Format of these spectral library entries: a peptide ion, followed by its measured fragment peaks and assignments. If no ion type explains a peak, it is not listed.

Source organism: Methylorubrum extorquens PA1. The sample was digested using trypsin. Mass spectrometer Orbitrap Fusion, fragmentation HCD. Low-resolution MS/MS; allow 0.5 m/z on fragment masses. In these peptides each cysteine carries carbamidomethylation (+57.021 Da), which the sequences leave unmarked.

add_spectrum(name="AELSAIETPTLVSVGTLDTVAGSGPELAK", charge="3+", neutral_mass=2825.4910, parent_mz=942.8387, x=[829.53, 758.43, 614.42, 201.15, 454.25, 759.48, 472.33, 830.49, 218.10, 557.49, 314.15, 615.45, 147.21, 696.50, 173.06, 1144.68, 383.18, 401.31, 928.54, 331.18, 797.49, 1145.76, 130.15, 585.49], abundance=[100, 69, 64, 39, 37, 36, 34, 29, 28, 26, 26, 25, 22, 22, 21, 20, 20, 19, 17, 17, 16, 13, 12, 12], assignment=["y_9", "y_8", "y_6", "b_2", "b_5-H2O", "y_8 iso1", "b_5", "y_9 iso1", "y_2", "y_5", "b_3", "y_6 iso1", "y_1", "b_7-H2O", "a_2", "y_12", "b_4-H2O", "b_4", "y_10", "y_3", "b_8-H2O", "y_12 iso1", "y_1-NH3", "b_6"])
Probability: 99%